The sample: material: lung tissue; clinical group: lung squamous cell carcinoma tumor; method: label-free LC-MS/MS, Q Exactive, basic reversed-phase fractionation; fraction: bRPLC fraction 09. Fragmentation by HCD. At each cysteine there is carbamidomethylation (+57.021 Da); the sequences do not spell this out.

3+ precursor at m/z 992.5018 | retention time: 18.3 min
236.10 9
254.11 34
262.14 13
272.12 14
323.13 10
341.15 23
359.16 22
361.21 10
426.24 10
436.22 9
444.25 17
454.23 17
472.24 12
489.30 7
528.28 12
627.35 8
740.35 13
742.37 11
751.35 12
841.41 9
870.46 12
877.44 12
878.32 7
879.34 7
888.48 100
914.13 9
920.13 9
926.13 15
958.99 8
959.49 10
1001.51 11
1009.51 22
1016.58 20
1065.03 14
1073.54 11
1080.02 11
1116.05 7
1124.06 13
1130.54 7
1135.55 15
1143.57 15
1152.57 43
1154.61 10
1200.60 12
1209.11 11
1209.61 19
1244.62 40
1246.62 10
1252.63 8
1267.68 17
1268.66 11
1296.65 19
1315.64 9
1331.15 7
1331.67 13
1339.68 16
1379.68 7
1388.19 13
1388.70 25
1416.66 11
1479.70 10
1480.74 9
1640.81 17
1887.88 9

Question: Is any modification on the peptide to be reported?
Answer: Nope.

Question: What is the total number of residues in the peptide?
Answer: Number of residues: 27.

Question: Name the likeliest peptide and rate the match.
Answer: TVPSSSLGTQTYICNVNHKPSNTKVDK
Probability: 99%

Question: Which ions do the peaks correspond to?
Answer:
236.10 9 none
254.11 34 int. PSS-H2O
262.14 13 y2
272.12 14 int. PSS
323.13 10 none
341.15 23 none
359.16 22 int. PSSS
361.21 10 y3
426.24 10 none
436.22 9 none
444.25 17 a5
454.23 17 b5-H2O
472.24 12 b5
489.30 7 y4
528.28 12 int. PSNTK
627.35 8 int. PSNTKV
740.35 13 none
742.37 11 none
751.35 12 none
841.41 9 none
870.46 12 y8-H2O
877.44 12 y15²⁺
878.32 7 none
879.34 7 none
888.48 100 y8
914.13 9 none
920.13 9 none
926.13 15 none
958.99 8 y16²⁺
959.49 10 y16²⁺ M+1
1001.51 11 none
1009.51 22 y17²⁺
1016.58 20 y9
1065.03 14 y18-NH3²⁺
1073.54 11 y18²⁺
1080.02 11 none
1116.05 7 none
1124.06 13 y19²⁺
1130.54 7 none
1135.55 15 none
1143.57 15 y20-H2O²⁺
1152.57 43 y20²⁺
1154.61 10 none
1200.60 12 y21-NH3²⁺
1209.11 11 y21²⁺
1209.61 19 y21²⁺ M+1
1244.62 40 none
1246.62 10 none
1252.63 8 y22²⁺
1267.68 17 y11
1268.66 11 none
1296.65 19 none
1315.64 9 none
1331.15 7 y24-NH3²⁺
1331.67 13 none
1339.68 16 y24²⁺
1379.68 7 y25-NH3²⁺
1388.19 13 y25²⁺
1388.70 25 y25²⁺ M+1
1416.66 11 none
1479.70 10 none
1480.74 9 none
1640.81 17 y14
1887.88 9 none